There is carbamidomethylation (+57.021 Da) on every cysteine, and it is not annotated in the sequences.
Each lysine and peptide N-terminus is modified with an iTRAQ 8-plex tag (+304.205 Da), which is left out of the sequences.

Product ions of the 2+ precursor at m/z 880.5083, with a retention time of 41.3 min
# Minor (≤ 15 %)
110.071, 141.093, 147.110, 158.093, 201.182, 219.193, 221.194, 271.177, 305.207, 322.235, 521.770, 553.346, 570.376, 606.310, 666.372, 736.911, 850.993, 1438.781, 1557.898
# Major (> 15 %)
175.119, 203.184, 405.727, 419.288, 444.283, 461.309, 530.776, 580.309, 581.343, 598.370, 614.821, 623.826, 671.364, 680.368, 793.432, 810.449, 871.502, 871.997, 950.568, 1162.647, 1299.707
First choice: RHPDYSVSLLLR - 0.99
Monoisotopic mass: 1759.0048 Da | Error: -1.5 ppm | Share of listed intensity explained: 79% | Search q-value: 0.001 | Observed mass: 1759.002 Da
Labelled peaks:
mz,ion
110.071,imm H
158.093,y1-NH3
175.119,y1
271.177,y2-NH3
461.309,b1
521.770,b6-H2O++
530.776,b6++
570.376,a2
580.309,b7++
581.343,b2-NH3
598.370,b2
614.821,b8-H2O++
623.826,b8++
671.364,b9-H2O++
680.368,b9++
736.911,b10++
793.432,b4-NH3
810.449,b4
871.502,precursor-H2O++
871.997,precursor-NH3++
950.568,y8
1162.647,y10
1299.707,y11

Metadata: The biological source of the sample is Sus scrofa domesticus. Proteolysis: trypsin. Spectra were recorded on Orbitrap Fusion using HCD fragmentation.